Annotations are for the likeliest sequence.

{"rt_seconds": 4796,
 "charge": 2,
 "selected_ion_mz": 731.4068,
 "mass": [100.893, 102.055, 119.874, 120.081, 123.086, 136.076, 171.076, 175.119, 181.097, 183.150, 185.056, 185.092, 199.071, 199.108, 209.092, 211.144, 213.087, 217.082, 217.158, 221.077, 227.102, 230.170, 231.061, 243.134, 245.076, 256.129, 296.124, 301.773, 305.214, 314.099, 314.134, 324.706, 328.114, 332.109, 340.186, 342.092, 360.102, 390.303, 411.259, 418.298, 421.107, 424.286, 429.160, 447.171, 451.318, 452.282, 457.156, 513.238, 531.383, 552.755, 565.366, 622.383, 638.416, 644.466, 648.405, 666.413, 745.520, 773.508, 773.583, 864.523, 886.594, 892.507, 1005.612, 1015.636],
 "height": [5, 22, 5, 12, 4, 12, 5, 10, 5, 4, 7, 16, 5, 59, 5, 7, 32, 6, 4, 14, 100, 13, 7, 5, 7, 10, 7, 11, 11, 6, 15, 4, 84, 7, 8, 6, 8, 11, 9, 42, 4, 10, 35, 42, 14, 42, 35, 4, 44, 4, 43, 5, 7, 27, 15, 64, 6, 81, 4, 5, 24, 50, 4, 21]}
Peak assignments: {"imm. E": 102.06, "y2": 221.08, "internal PES-H2O": 296.12, "tag ion": 305.21, "internal PES": 314.13, "y3-H2O": 332.11, "internal LEP": 340.19, "a1": 390.30, "b1": 418.30, "y4-H2O": 429.16, "y4": 447.17, "b2": 531.38, "b3": 644.47, "b4": 773.51, "b5": 886.59, "b6": 1015.64}
Sequence: [+304.2071]-LLLELEPESD
Certainty: very strong, 99%
Alternatives: none close
Mods: a TMTpro tag on the N-terminus
Mass error: +3.8 ppm
Stretches of unproven order: P7-E8, S9-D10

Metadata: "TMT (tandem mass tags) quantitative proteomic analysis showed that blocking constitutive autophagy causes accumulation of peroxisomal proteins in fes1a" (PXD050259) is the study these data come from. The material is from Arabidopsis thaliana. The sample: material: seedlings; medium: MS solid medium. The digestion used trypsin. Instrument and fragmentation method: Q Exactive HF, HCD.